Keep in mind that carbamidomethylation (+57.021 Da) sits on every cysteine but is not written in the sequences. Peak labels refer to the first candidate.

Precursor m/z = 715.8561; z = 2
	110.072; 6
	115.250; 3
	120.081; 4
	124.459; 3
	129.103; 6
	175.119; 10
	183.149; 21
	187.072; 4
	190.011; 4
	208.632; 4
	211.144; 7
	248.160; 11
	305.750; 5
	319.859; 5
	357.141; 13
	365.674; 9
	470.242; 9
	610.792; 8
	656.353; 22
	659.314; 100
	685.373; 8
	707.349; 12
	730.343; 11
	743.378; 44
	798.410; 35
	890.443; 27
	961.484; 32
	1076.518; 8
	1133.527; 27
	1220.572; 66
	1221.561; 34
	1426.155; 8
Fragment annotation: y1 +R (175.119) | y4 +GTH (470.242) | y6 +SV (656.353) | y7 +S (743.378) | y8 +F (890.443) | y9 +A (961.484) | y10 +D (1076.518) | y11 +G (1133.527) | y12 +S (1220.572) | y12^2+ (610.792) | y13^2+ +P (659.314) | b2 +LP (211.144) | a2 (183.149) | parent-NH3^2+ (707.349) | int(DA) (187.072) | int(PSGD) (357.141) | immonium H (110.072) | immonium F (120.081)
Proposed peptide: LPSGDAFSSVGTHR (confidence 99%)
Chemical formula: C61H95N19O21
Error: +1.9 ppm
Observed mass: 1429.698 Da

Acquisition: The sample under study is from Homo sapiens. Acquired with HCD fragmentation.